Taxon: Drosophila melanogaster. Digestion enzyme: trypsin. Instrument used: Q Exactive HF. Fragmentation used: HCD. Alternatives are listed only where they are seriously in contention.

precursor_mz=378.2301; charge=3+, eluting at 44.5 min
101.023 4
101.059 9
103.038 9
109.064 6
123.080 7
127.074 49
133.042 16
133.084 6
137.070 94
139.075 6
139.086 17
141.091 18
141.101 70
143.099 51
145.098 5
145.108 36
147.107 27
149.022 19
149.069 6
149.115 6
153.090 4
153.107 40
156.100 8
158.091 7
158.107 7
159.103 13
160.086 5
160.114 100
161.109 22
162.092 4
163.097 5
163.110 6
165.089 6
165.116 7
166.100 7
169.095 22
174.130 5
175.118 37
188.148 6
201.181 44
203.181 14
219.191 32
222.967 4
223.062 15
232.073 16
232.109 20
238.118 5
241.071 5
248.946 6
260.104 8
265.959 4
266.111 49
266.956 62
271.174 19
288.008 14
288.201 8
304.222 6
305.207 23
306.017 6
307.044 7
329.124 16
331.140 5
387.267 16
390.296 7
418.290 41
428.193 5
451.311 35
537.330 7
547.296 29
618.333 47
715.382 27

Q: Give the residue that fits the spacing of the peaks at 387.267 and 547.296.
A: Here the gap is 160.029, a match for cysteine (C) with carbamidomethylation with its residue mass of 160.031.

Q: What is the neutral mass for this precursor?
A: In daltons, 1131.668, from (m/z − 1.00728) × 3.

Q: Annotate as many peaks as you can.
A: imm C(cam) 133.042, y1-NH3 158.091, y1 175.118, y2-NH3 271.174, y2 288.201, cleaved tag 305.207, y3 387.267, a1 390.296, b1 418.290, y4 547.296, y5 618.333, y6 715.382

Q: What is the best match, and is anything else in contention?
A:
* (itraq8)-IPAC(cam)VLR [0.99]

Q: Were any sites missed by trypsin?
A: Count: 0.